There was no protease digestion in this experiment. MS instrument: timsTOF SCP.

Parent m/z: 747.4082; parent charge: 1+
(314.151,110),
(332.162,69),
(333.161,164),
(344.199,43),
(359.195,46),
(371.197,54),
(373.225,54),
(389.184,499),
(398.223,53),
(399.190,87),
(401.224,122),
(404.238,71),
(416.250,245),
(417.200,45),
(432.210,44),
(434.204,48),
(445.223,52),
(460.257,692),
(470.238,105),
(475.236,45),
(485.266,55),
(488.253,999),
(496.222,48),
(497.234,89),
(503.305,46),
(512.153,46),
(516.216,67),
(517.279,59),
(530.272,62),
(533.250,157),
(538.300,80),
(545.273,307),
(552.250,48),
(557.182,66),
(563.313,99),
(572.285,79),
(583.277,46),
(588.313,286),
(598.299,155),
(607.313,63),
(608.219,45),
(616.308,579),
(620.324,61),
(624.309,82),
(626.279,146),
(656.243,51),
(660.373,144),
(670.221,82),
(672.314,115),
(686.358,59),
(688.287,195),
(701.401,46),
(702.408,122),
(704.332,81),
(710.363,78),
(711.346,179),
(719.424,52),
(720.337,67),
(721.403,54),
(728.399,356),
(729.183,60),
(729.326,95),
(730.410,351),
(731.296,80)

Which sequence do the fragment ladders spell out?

The neutral mass is 746.401 Da for the 1+ precursor at m/z 747.4082.

y series read C-terminus first; origin at water plus a proton (19.018):
y(n) 416.250: +397.232 = a gap of unknown composition
y(n) 563.313: +147.063 = F
y(n) 660.373: +97.060 = P
From the last y ion to the intact peptide (MH+): 87.04 = S

From a start of one proton (1.007), the b ions read from the N-terminal end:
b(n) 332.162: +331.155 = a gap of unknown composition
b(n) 389.184: +57.022 = G
b(n) 488.253: +99.069 = V
b(n) 545.273: +57.020 = G
b(n) 616.308: +71.035 = A
Last b -> MH+ - H2O (whole peptide): 113.09 = L/I

The peptide comes out as SPFGVGAL, calculated mass 746.396 Da. These steps cannot tell L from I.

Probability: 90%
Next best: SPFVNAI, 5%
Fragment annotation for the leading candidate:
- b5, 488.253
- a5, 460.257
- b7, 616.308
- b4, 389.184
- b6, 545.273
- a7, 588.313
- y5, 416.250
- b7-H2O, 598.299
- y7, 660.373
- int PFGV, 401.224
- b5-H2O, 470.238
- y6, 563.313
- b3, 332.162
- a6, 517.279